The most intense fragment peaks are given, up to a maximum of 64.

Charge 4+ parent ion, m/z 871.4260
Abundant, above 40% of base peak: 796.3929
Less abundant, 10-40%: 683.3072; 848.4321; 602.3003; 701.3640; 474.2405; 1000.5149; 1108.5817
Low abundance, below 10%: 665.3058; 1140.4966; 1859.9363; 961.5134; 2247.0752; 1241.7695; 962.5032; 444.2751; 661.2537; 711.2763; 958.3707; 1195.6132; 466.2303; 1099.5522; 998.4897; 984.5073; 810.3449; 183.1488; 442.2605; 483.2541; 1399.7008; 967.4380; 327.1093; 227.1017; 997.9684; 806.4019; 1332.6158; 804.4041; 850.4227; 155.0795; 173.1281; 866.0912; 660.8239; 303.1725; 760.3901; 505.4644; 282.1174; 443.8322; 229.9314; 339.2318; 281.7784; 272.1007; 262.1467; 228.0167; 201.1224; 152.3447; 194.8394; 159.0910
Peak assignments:
303.1725: y2 +QR
474.2405: y4 +GN
602.3003: y5 +Q
701.3640: y6 +V
848.4321: y7 +F
961.5134: y8 +L
1108.5817: y9 +F
1195.6132: y10 +S
1399.7008: y12 +GF
1859.9363: y16
282.1174: b2 +[Carbamidomethyl]-HS
683.3072: b6
796.3929: b7 +I
1140.4966: b10 +PSC[Carbamidomethyl]
173.1281: internal TV-CO
201.1224: internal TV
227.1017: internal PE
Best match: [Carbamidomethyl]-HSQTTAIPSC[Carbamidomethyl]PEGTVPLYSGFSFLFVQGNQR
Probability correct: 0.35
Precursor neutral mass: 3481.675 Da

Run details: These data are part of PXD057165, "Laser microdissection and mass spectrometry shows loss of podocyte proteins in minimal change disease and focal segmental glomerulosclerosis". The sample originates from Homo sapiens. Sample details: material: kidney glomeruli (laser-microdissected, FFPE biopsy); clinical group: membranous nephropathy. The proteins had been digested by trypsin. What were the spectra measured on? Q Exactive.